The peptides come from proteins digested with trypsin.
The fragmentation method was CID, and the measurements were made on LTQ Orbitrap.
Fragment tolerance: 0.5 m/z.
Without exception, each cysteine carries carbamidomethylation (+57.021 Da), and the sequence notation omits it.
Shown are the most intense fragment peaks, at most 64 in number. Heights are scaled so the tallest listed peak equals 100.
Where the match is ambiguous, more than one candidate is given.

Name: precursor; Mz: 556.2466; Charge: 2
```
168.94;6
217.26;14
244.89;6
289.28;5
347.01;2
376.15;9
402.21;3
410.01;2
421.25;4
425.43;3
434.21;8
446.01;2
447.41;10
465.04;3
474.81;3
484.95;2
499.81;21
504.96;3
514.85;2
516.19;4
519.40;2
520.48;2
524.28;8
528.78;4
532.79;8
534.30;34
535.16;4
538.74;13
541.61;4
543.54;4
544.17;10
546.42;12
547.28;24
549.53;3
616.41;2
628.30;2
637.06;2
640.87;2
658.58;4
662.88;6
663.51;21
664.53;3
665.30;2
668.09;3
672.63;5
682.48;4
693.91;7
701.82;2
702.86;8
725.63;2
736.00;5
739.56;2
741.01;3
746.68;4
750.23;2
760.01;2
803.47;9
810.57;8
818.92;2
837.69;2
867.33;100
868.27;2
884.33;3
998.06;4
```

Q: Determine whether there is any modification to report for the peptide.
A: Yes, this peptide has oxidation on M4.

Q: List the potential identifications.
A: IMGM[Oxidation]ESASGGR
Posterior probability: 99%

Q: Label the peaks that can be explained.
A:
217.26 → a2
289.28 → y3
376.15 → y4
421.25 → a4
434.21 → y9^2+
447.41 → y5
499.81 → y10^2+
516.19 → y6-H2O
534.30 → y6
535.16 → y6 isotope
547.28 → p-H2O^2+
663.51 → y7
664.53 → y7 isotope
665.30 → b6
810.57 → y8
867.33 → y9
868.27 → y9 isotope